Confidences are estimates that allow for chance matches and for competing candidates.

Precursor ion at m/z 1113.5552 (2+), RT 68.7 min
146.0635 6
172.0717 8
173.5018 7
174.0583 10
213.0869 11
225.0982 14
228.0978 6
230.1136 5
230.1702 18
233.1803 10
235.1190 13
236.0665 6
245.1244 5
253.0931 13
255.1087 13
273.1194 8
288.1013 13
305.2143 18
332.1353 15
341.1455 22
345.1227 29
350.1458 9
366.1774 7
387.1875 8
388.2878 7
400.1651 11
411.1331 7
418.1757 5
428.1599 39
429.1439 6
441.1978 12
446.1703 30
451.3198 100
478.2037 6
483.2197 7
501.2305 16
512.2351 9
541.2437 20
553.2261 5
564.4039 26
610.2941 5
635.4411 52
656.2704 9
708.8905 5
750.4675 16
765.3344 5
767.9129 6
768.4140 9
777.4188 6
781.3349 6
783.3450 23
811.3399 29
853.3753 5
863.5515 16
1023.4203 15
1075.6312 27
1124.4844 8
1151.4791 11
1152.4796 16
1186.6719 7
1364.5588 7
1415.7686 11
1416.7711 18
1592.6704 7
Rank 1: [Acetyl]-MNGTLDHPDQPDLDAIK[TMTpro]
Certainty: 99%
PTMs: acetylation on the N-terminus and a TMTpro tag on K17 | Calculated monoisotopic mass: 2225.0959 Da | Intensity explained: 81% | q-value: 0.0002 | Observed mass: 2225.096 Da | Residues the ladder does not order: L5-H7, P8-D9, P11-D12
Peak labels:
a1 146.0635
NG internal 172.0717
b1 174.0583
PD internal 213.0869
DH-CO internal 225.0982
HP internal 235.1190
DH internal 253.0931
NGT-H2O internal 255.1087
NGT internal 273.1194
b2 288.1013
intact tag 305.2143
PDQ internal 341.1455
b3 345.1227
DHP internal 350.1458
LDH internal 366.1774
GTLD internal 387.1875
a4 418.1757
b4-H2O 428.1599
b4-NH3 429.1439
PDLD internal 441.1978
b4 446.1703
y1 451.3198
HPDQ internal 478.2037
PDLDA internal 512.2351
b5-H2O 541.2437
PDQPD internal 553.2261
y2 564.4039
y3 635.4411
b6-H2O 656.2704
y4 750.4675
y11-H2O^2+ 767.9129
y11-H2O^2+ M+1 768.4140
a7 783.3450
b7 811.3399
y5 863.5515
b9 1023.4203
y7 1075.6312
b10 1151.4791
b10 M+1 1152.4796
y8-NH3 1186.6719
y10 1415.7686
y10 M+1 1416.7711

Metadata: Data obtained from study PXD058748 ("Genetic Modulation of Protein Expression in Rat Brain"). Sample: Rattus norvegicus. The digesting enzyme was trypsin. Tandem mass spectra were obtained on Orbitrap Fusion by means of HCD fragmentation.